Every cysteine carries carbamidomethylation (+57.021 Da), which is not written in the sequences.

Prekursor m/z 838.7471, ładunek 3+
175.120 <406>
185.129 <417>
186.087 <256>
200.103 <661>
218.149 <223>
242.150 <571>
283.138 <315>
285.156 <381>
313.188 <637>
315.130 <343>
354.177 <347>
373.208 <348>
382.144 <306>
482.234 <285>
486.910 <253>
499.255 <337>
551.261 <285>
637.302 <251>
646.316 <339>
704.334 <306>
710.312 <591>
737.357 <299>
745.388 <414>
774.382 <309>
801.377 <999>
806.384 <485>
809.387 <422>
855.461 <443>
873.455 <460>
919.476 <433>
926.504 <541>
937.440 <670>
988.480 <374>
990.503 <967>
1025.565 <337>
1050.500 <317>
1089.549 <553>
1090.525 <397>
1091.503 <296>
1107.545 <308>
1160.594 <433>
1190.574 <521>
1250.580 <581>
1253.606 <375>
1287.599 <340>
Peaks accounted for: 175.120 [y(1) +R]; 710.312 [y(6)]; 809.387 [y(7) +V]; 937.440 [y(8) +Q]; 200.103 [b(3) +GAA]; 315.130 [b(4) +D]; 499.255 [b(6) +AL]; 646.316 [y(6)-CH4SO]; 745.388 [y(7)-CH4SO]; 737.357 [b(9)-H2O]; 1190.574 [b(14)-NH3]; 283.138 [PAN internal]; 285.156 [ANV internal]; 354.177 [PANA internal]; 482.234 [PANAQ internal]
Peptide call: GAADALAANVPANAQELQVTEM[+15.9949]ASR 90%
Formula: C103H172N32O39S
Cleavages seen: 7 of 24
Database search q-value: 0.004
Protein match: DUF4198 domain-containing protein (Rmet_5638, Q1LBH9)
Protein positions: 130-154
Protein's organism: Cupriavidus metallidurans
Stretches of unproven order: G1-A3, A5-L6, A7-L17, T20-S24

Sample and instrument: This one is from Cupriavidus metallidurans CH34. The sample: medium: Tris-buffered mineral salt medium with sodium gluconate. Proteolysis: trypsin. Data were collected with HCD fragmentation on Orbitrap Exploris 480.